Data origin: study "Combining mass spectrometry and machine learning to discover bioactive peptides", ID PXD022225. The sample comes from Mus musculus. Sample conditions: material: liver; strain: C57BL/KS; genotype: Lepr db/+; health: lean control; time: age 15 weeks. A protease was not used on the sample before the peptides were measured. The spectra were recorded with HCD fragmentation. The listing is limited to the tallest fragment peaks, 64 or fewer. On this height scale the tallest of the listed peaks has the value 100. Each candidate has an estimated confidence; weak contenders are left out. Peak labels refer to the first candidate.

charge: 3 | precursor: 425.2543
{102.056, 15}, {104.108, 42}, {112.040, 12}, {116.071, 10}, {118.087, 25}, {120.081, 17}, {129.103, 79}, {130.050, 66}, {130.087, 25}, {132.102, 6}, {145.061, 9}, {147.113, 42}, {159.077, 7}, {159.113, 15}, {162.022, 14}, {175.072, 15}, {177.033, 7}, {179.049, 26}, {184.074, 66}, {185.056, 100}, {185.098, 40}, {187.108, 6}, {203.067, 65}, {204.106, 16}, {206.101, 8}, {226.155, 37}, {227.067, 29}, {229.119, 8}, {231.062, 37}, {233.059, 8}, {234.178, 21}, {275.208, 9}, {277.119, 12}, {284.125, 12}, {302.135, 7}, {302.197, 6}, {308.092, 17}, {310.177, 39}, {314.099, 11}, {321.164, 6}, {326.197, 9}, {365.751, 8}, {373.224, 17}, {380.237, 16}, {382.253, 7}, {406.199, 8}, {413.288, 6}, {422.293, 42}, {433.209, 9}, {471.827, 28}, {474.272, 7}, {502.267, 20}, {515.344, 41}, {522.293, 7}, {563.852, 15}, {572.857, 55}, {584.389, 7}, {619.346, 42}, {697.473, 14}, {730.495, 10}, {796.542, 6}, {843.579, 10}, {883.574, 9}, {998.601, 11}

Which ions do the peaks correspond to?
102.056: a1+ | 129.103: y1-H2O+ | 130.050: b1+ | 130.087: y1-NH3+ | 147.113: y1+ | 227.067: b2-H2O+ | 275.208: y2+ | 284.125: internal-DSV-H2O | 302.135: internal-DSV | 314.099: b3-H2O+ | 365.751: y6++ | 413.288: y7-H2O++ | 422.293: y7++ | 471.827: y8++ | 515.344: y9++ | 563.852: y10-H2O++ | 572.857: y10++ | 730.495: y6+ | 843.579: y7+

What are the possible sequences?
{"(+42.01)-SDSVILRSVKK": "firm"}

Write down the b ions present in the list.
b1.

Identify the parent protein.
Bile salt export pump (Abcb11, Q9QY30), residues 2 to 12.

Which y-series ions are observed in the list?
y1, y2, y6, y7, y8, y9 and y10.

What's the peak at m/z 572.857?
mz=572.857; ion=y10++; description=the last 10 residues (DSVILRSVKK), charge 2+